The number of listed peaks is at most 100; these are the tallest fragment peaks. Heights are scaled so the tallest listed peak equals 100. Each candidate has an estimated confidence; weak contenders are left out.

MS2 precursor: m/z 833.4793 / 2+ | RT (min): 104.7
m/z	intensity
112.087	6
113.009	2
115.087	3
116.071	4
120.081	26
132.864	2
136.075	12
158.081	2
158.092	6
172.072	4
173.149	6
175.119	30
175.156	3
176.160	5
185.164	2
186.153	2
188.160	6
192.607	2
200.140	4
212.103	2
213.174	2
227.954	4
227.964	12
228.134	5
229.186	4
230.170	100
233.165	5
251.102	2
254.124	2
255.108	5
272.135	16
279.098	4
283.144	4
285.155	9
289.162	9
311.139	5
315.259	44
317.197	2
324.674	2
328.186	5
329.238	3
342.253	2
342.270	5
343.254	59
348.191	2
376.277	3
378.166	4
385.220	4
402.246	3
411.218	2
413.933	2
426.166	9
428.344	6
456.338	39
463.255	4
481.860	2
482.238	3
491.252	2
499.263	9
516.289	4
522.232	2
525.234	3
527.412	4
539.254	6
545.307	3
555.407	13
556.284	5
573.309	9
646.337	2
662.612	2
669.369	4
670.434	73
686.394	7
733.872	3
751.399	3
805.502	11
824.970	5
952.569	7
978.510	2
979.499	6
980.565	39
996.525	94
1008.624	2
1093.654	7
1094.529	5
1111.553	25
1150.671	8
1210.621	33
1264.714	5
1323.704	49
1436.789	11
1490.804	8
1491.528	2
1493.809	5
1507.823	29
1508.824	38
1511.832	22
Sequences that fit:
1) [TMT6plex]-ILVDYFIGNLNR 99%
Chemical formula: C75[13C]4H125N18[15N]O20 | Theoretical neutral mass: 1664.9453 Da | Precursor mass error: -0.7 ppm | Explained intensity: 77% | From protein: Innexin inx2 (Inx2, Q9V427) | Protein's organism: Drosophila melanogaster | Measured neutral mass: 1664.944 Da
Fragment assignments:
* 112.087 = R-17 immonium
* 120.081 = F immonium
* 136.075 = Y immonium
* 158.092 = y1-17
* 172.072 = internal GN
* 175.119 = y1
* 200.140 = internal NL-28
* 228.134 = internal NL
* 230.170 = intact tag
* 251.102 = internal DY-28
* 272.135 = y2-17
* 279.098 = internal DY
* 283.144 = internal YF-28
* 285.155 = internal IGN
* 289.162 = y2
* 311.139 = internal YF
* 315.259 = a1
* 328.186 = internal LVD
* 343.254 = b1
* 378.166 = internal VDY
* 385.220 = y3-17
* 402.246 = y3
* 426.166 = internal DYF
* 428.344 = a2
* 456.338 = b2
* 491.252 = internal LVDY
* 499.263 = y4-17
* 516.289 = y4
* 525.234 = internal VDYF
* 527.412 = a3
* 539.254 = internal DYFI
* 555.407 = b3
* 556.284 = y9(2+)
* 573.309 = y5
* 669.369 = y6-17
* 670.434 = b4
* 686.394 = y6
* 824.970 = prec-17(2+)
* 952.569 = a6
* 979.499 = y8-17
* 980.565 = b6
* 996.525 = y8
* 1093.654 = b7
* 1094.529 = y9-17
* 1111.553 = y9
* 1150.671 = b8
* 1210.621 = y10
* 1264.714 = b9
* 1323.704 = y11

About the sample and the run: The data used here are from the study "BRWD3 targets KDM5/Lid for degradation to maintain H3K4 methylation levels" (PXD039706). Sample source (organism): Drosophila melanogaster. Sample details: material: embryos; time: 18-24 h after egg laying; extract: anti-HA immunoprecipitation; mixed conditions: BRWD3-HA IP and Oregon-R control IP, 3 replicates each. enzyme=trypsin. The measurements used Orbitrap Fusion as the mass spectrometer and HCD for fragmentation.